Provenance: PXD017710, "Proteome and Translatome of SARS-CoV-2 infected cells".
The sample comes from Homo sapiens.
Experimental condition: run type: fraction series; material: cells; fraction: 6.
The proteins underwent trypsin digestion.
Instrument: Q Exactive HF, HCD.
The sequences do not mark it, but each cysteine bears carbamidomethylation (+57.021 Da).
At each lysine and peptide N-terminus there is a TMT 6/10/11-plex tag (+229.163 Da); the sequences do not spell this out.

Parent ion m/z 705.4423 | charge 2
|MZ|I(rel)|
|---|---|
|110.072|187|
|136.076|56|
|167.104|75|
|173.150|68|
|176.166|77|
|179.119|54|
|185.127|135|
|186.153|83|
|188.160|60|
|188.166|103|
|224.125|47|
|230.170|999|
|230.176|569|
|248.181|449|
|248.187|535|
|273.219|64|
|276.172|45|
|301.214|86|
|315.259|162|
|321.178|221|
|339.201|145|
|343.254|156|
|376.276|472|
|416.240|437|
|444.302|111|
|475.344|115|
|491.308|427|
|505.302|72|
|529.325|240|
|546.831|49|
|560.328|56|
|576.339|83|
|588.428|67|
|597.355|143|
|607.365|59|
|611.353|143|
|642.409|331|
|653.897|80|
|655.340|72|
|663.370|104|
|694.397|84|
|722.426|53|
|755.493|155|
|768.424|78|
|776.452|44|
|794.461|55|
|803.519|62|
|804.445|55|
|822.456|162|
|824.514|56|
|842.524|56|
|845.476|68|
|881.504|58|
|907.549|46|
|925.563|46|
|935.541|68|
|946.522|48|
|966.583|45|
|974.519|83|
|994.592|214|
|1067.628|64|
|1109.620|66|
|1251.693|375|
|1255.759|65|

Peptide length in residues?
Residues: 8.

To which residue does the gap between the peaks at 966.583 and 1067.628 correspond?
They sit 101.045 apart, and that matches threonine (T) (residue mass 101.048).

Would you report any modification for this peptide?
None.

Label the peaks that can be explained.
ion	m/z
y1	376.276
y2	475.344
y3	588.428
y5	803.519
y6	966.583
y7	1067.628
b1	343.254
b2	444.302
b3	607.365
b4	694.397
b5	822.456
b6	935.541
b5-18	804.445
a1	315.259
a5	794.461
a6	907.549
imm. Y	136.076
whole tag	230.170

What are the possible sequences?
ITYSQIVK [0.99]